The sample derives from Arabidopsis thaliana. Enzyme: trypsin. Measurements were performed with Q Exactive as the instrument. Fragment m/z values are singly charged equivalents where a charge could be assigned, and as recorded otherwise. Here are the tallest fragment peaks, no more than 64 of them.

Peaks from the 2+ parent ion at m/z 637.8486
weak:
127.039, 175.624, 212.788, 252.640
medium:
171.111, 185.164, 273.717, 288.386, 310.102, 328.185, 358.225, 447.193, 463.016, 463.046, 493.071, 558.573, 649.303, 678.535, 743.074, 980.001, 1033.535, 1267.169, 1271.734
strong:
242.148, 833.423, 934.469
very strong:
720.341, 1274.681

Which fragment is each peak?
649.303: y6 | 720.341: y7 +A | 833.423: y8 +I | 934.469: y9 +T | 1033.535: y10 +V | 171.111: b2 +LG | 242.148: b3 +A | 1274.681: precursor

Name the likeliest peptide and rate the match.
  LGAVTIATNMAGR (confident, 99%)